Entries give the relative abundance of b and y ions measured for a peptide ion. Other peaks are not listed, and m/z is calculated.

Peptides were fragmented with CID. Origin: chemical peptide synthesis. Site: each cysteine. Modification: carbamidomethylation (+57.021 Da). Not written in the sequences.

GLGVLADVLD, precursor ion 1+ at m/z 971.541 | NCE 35
(327.203 1) b(4); (440.287 4) b(5); (511.324 8) b(6); (532.261 2) y(5); (626.351 14) b(7);
(645.345 7) y(6); (725.419 100) b(8); (744.414 1) y(7); (801.435 5) y(8); (838.503 84) b(9)

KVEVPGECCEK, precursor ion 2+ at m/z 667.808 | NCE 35
(228.171 1) b(2); (357.213 3) b(3); (440.170 3) y(7)++; (456.282 19) b(4); (596.217 6) y(4);
(739.398 3) b(7); (782.281 4) y(6); (879.333 100) y(7); (978.402 14) y(8); (1059.460 1) b(9);
(1107.445 19) y(9); (1188.502 3) b(10); (1206.513 12) y(10)

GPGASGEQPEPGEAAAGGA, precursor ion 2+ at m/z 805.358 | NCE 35
(275.135 3) y(4); (283.140 2) b(4); (346.172 3) y(5); (417.209 7) y(6); (556.236 11) b(7);
(684.295 55) b(8); (700.326 88) y(9); (781.348 2) b(9); (829.369 1) y(10); (910.390 100) b(10);
(926.421 68) y(11); (1054.480 15) y(12); (1064.464 1) b(12); (1193.507 16) b(13); (1240.544 3) y(14);
(1264.544 11) b(14); (1327.576 3) y(15); (1335.581 15) b(15)